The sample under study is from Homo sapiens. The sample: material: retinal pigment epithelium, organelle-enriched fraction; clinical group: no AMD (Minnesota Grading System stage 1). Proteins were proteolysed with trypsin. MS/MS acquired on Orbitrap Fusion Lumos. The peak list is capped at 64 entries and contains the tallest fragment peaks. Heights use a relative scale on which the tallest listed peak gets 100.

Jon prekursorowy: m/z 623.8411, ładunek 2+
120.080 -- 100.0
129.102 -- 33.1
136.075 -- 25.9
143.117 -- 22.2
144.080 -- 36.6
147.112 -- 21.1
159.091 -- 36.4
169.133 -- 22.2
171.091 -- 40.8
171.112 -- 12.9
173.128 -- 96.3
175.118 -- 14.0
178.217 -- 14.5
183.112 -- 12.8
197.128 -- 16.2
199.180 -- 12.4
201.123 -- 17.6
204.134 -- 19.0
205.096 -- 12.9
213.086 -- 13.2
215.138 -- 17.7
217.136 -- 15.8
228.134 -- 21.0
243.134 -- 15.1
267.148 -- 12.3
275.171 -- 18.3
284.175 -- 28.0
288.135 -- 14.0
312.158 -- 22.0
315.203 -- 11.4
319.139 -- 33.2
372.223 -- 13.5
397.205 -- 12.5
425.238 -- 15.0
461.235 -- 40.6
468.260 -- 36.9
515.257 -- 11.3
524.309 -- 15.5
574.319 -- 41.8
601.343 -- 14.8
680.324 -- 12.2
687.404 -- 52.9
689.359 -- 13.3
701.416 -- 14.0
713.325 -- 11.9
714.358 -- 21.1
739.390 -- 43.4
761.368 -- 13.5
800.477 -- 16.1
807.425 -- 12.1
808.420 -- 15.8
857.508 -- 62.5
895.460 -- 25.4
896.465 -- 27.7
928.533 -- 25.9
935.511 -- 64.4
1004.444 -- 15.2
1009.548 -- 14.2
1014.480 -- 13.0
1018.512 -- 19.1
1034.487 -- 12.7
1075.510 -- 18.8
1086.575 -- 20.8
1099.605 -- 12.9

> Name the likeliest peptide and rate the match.
FGNAGLLLGEAGK (very high)

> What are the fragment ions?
{"imm. F": 120.080, "y1-H2O": 129.102, "y1": 147.112, "y2": 204.134, "b2": 205.096, "y3": 275.171, "b3": 319.139, "y5": 461.235, "y6": 574.319, "y7": 687.404, "y9": 857.508, "y12": 1099.605}

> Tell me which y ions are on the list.
y1, y2, y3, y5, y6, y7, y9 and y12.

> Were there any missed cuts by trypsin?
None were missed.

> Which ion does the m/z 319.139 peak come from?
Assignment for m/z 319.139: b3, i.e. the first 3 residues (FGN), charge 1+.

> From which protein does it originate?
Very long-chain specific acyl-CoA dehydrogenase, mitochondrial (ACADVL, P49748), residues 495 to 507.